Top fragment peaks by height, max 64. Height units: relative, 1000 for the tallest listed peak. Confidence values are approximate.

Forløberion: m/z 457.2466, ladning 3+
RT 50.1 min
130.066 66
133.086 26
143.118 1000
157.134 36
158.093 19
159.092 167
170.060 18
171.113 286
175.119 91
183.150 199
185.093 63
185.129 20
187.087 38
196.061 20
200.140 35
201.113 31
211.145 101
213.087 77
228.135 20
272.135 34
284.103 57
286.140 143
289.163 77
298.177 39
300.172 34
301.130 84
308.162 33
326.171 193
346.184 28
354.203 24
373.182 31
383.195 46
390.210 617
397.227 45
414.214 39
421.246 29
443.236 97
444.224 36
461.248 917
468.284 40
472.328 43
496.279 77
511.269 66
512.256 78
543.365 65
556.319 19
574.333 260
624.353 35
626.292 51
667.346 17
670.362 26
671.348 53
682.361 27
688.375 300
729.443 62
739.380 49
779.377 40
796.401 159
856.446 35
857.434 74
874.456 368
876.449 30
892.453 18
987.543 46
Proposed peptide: GIDPIWNLATNR (confidence 0.99)
Mods: none
Share of listed intensity explained: 90%
Backbone bonds with an ion: 10 of 11
Source protein: V-type proton ATPase 116 kDa subunit a 2 (ATP6V0A2, Q9Y487)
Species: Homo sapiens
Observed mass: 1368.718 Da
Stretches of unproven order: G1-I2
Identified fragments: 143.118 a2; 157.134 LA-CO internal; 158.093 y1-NH3; 159.092 immonium W; 171.113 b2; 175.119 y1; 183.150 PI-CO internal; 185.093 DP-CO internal; 185.129 LA internal; 200.140 NL-CO internal; 211.145 PI internal; 213.087 DP internal; 228.135 NL internal; 272.135 y2-NH3; 286.140 b3; 289.163 y2; 300.172 IW internal; 301.130 WN internal; 326.171 IDP internal; 373.182 y3-NH3; 383.195 b4; 390.210 y3; 397.227 PIW internal; 414.214 IWN internal; 443.236 y4-H2O; 444.224 y4-NH3; 461.248 y4; 468.284 a5; 496.279 b5; 511.269 PIWN internal; 512.256 DPIW internal; 556.319 y5-H2O; 574.333 y5; 624.353 PIWNL internal; 670.362 y6-H2O; 671.348 y6-NH3; 682.361 b6; 688.375 y6; 779.377 b7-NH3; 796.401 b7; 856.446 y7-H2O; 857.434 y7-NH3; 874.456 y7; 892.453 b8-NH3; 987.543 y8

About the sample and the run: The material is from Homo sapiens. Method used for fragmentation: HCD.